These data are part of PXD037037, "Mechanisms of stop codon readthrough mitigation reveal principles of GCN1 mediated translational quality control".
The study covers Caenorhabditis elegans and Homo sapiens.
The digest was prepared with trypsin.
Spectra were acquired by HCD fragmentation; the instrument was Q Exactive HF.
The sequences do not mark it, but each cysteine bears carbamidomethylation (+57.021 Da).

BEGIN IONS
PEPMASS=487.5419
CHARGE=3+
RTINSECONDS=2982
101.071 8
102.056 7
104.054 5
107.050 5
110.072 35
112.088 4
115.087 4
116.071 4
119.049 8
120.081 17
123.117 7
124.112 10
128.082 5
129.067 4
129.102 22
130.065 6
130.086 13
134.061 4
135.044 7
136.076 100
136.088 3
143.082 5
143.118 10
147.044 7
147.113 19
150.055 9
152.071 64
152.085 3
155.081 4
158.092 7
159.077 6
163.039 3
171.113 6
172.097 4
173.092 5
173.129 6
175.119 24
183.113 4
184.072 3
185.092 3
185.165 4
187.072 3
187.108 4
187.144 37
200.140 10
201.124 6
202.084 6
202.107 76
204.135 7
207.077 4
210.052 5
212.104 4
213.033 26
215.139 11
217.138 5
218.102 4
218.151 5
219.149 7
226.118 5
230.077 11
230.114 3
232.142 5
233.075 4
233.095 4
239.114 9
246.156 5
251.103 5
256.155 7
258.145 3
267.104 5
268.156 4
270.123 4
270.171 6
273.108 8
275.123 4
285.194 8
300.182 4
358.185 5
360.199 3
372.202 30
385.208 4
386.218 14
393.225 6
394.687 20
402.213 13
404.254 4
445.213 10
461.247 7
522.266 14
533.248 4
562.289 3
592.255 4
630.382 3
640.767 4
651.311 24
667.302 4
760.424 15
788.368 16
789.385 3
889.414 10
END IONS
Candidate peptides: unassigned